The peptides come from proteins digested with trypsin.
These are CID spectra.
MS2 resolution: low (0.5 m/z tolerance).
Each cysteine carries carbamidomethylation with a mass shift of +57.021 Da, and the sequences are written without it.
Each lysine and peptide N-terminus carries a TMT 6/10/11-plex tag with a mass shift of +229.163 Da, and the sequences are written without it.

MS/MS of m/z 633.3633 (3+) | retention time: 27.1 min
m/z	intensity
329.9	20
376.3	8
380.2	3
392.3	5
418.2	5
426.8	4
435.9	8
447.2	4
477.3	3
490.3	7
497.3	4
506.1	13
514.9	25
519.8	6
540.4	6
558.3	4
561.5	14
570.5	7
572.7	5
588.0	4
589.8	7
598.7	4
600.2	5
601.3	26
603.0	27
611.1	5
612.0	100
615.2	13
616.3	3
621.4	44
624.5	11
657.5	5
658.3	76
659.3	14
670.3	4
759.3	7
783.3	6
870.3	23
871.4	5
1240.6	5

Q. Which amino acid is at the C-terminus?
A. It is lysine (K).

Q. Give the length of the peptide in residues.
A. It contains 14 residues.

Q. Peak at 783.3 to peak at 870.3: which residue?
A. The peaks are 87.0 apart, matching serine (S) with residue mass 87.0.

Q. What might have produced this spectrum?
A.
1. NTPQLSPATTPANK, probability 0.99

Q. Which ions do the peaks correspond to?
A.
* 376.3 = y1
* 490.3 = y2
* 658.3 = y4
* 329.9 = y4^2+
* 759.3 = y5
* 380.2 = y5^2+
* 514.9 = y8^2+
* 558.3 = y9^2+
* 615.2 = y10^2+
* 670.3 = b4
* 783.3 = b5
* 870.3 = b6
* 519.8 = b8^2+
* 570.5 = b9^2+
* 1240.6 = b10
* 561.5 = b9-H2O^2+
* 612.0 = b10-H2O^2+
* 506.1 = y8-H2O^2+ or y8-NH3^2+
* 659.3 = y4 iso1
* 871.4 = b6 iso1

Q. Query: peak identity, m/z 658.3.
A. The signal at m/z 658.3 corresponds to y4, namely the last 4 residues (PANK), charge 1+.

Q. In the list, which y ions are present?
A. y1, y2, y4, y5, y8, y9 and y10.